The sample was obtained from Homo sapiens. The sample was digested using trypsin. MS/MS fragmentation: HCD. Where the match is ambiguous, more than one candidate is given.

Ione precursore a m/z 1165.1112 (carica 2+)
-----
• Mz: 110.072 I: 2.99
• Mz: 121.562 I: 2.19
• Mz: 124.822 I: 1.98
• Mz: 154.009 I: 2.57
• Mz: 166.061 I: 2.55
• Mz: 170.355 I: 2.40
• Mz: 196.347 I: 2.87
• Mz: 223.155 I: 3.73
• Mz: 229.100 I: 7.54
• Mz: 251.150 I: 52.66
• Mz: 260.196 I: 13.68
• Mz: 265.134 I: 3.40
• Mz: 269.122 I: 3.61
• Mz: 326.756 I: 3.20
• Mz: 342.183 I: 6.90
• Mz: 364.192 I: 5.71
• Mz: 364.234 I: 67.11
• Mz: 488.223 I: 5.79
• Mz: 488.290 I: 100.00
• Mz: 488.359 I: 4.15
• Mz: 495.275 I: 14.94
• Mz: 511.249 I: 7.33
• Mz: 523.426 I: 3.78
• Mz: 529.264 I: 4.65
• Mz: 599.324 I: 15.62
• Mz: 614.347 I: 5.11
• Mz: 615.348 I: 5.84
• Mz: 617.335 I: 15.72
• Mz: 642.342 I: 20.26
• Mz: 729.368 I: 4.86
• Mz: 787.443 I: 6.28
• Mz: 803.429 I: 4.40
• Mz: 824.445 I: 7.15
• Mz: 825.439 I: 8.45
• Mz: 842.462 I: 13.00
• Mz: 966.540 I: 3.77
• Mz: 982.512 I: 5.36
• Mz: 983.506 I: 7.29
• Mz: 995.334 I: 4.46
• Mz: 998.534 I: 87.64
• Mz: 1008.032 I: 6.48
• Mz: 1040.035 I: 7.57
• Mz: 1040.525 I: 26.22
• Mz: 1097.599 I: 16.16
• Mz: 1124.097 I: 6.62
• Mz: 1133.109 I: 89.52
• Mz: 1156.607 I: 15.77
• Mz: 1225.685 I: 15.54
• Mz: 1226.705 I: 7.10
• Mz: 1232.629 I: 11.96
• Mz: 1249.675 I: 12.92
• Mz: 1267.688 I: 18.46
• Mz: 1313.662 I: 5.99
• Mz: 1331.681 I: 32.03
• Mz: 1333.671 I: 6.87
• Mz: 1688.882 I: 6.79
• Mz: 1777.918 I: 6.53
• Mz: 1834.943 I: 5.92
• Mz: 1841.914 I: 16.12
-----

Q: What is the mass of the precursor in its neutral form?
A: 2328.208 Da = 2 × (m/z − 1.00728).

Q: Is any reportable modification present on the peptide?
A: Yes. Mods: oxidation on M8.

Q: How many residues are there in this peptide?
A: Residue count: 20.

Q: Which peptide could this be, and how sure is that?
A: LHLMFSLM[+15.9949]DKVPNGIEPMLK [99%]

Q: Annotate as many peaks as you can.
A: {"260.196": "y2 +LK", "488.290": "y4 +PM", "617.335": "y5 +E", "787.443": "y7 +GI", "998.534": "y9 +PN", "1097.599": "y10 +V", "1225.685": "y11 +K", "1834.943": "y16", "983.506": "y17²⁺ +M", "1040.035": "y18²⁺ +L", "251.150": "b2 +LH", "364.234": "b3 +L", "495.275": "b4 +M", "642.342": "b5 +F", "729.368": "b6 +S", "842.462": "b7 +L", "1232.629": "b10 +M[+15.9949]DK", "1331.681": "b11 +V", "1841.914": "b16", "599.324": "y5-H2O", "1008.032": "y18-CH4SO²⁺", "824.445": "b7-H2O", "1040.525": "b9-CH4SO", "1267.688": "b11-CH4SO", "1313.662": "b11-H2O", "1777.918": "b16-CH4SO", "223.155": "a2", "614.347": "a5", "1133.109": "precursor-CH4SO²⁺", "1156.607": "precursor-NH3²⁺", "229.100": "internal-PM", "269.122": "internal-PNG", "342.183": "internal-PML", "511.249": "internal-PNGIE", "110.072": "imm(H)"}

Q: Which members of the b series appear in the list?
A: b2, b3, b4, b5, b6, b7, b10, b11 and b16.

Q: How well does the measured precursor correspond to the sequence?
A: Compared with the calculated m/z (1165.1095), the error amounts to +1.5 ppm.

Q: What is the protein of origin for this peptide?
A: Cullin-5 (CUL5, Q93034), residues 293 to 312.